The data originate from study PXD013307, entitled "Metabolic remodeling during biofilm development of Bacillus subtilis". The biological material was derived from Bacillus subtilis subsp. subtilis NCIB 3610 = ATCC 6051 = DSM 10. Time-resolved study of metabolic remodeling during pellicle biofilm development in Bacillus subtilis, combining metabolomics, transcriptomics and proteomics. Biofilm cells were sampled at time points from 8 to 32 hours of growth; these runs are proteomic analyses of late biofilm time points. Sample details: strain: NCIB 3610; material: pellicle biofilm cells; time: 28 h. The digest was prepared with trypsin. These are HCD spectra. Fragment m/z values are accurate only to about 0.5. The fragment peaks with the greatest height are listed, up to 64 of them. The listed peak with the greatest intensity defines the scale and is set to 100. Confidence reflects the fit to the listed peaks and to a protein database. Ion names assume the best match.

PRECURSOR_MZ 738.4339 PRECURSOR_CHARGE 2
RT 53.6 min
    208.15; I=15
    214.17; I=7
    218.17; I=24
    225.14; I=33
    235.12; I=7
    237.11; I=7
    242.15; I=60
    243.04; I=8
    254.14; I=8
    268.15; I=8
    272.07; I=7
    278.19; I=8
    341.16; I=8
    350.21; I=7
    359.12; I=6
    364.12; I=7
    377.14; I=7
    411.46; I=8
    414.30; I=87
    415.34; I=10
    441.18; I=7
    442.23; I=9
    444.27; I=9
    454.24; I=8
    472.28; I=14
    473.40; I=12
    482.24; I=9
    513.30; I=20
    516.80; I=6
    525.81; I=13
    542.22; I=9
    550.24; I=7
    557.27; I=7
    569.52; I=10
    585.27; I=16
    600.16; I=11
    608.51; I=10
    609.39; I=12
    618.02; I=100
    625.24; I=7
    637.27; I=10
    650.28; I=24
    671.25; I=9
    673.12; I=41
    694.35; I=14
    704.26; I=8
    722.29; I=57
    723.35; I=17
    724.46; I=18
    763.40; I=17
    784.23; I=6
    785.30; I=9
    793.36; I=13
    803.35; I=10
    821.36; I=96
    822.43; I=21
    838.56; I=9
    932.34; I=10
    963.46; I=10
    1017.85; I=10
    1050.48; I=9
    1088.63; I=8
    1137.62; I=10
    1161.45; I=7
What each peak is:
  218.17 y2 +AK
  414.30 y4 +PV
  650.28 y6 +HV
  763.40 y7 +L
  1050.48 y10 +SSL
  525.81 y10^2+
  1137.62 y11 +S
  569.52 y11^2+
  618.02 y12^2+ +P
  242.15 b2 +IQ
  600.16 b6
  516.80 y10-H2O^2+
  673.12 y13-H2O^2+
  225.14 b2-NH3
  214.17 a2
  482.24 y9^2+ or b9^2+
  513.30 y5 or b5
  963.46 y9 or b9
  415.34 y4 isotope
Proposed peptide: IQPSSSLLHVPVAK
Probability: 99%
Chemical formula: C67H114N18O19 | Calculated mass: 1474.8508 Da | Precursor mass error: +1.7 ppm | Cleavages seen: 8 of 13 | Protein: 5-methyltetrahydropteroyltriglutamate--homocysteine methyltransferase (metE, P80877) | Taxon: Bacillus subtilis | Measured neutral mass: 1474.853 Da | Termini: one end was not made by the enzyme | Stretches of unproven order: I1-Q2, H9-V10, P11-V12, A13-K14